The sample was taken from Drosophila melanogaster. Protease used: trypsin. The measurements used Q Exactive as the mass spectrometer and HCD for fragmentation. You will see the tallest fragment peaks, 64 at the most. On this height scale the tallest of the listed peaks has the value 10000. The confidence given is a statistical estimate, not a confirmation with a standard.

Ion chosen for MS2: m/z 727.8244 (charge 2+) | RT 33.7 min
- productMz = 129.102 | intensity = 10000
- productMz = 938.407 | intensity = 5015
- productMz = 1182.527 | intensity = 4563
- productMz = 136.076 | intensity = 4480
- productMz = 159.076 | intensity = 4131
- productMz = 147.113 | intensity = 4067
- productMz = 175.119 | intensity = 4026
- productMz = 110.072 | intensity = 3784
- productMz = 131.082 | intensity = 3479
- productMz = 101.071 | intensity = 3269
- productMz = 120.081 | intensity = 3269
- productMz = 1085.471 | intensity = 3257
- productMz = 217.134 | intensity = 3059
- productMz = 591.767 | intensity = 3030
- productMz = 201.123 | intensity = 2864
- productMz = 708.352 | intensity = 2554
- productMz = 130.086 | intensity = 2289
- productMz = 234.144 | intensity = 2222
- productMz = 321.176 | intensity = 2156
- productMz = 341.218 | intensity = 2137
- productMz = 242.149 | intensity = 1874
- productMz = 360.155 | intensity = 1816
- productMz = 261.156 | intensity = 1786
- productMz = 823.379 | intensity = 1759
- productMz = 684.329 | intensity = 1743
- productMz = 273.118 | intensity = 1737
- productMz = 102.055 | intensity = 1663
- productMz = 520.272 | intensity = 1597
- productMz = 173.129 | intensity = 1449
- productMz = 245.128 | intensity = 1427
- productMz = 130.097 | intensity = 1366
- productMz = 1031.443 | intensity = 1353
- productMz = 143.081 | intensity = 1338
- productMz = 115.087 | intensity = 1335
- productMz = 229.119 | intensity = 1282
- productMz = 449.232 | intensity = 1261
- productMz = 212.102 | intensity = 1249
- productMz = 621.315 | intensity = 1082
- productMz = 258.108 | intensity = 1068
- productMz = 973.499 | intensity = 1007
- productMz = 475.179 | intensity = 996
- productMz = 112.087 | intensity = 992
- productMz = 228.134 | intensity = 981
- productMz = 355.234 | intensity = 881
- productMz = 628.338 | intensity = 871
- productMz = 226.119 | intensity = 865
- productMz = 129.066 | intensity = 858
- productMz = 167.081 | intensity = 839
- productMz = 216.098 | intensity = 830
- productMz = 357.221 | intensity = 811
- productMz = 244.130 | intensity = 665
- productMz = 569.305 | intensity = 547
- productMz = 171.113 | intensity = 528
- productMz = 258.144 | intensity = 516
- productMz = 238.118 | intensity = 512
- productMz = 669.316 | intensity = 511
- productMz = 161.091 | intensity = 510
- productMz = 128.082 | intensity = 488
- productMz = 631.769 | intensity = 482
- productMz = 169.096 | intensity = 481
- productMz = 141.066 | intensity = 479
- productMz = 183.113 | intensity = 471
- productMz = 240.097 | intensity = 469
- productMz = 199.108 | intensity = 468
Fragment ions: 147.113 (y1) | 234.144 (y2) | 321.176 (y3) | 449.232 (y4) | 520.272 (y5) | 621.315 (y6) | 708.352 (y7) | 823.379 (y8) | 938.407 (y9) | 1085.471 (y10) | 1182.527 (y11) | 591.767 (y11++) | 159.076 (b2) | 273.118 (b3) | 129.102 (y1-H2O) | 130.086 (y1-NH3) | 141.066 (b2-H2O) | 131.082 (a2) | 212.102 (int. NP) | 216.098 (int. QS) | 217.134 (int. PF-CO) | 245.128 (int. PF) | 360.155 (int. PFD) | 475.179 (int. PFDN[Deamidated]) | 101.071 (immonium Q) | 120.081 (immonium F)
Matches:
1) SANPFDN[Deamidated]STAQSSK: secure, 99%
Theoretical neutral mass: 1453.6321 Da
Precursor error: +1.5 ppm
Protein: Nucleolar protein 14 homolog (l(3)07882, Q9VEJ2)
Protein positions: 21-34
Measured neutral mass: 1453.634 Da
Order not shown by the fragments: S1-A2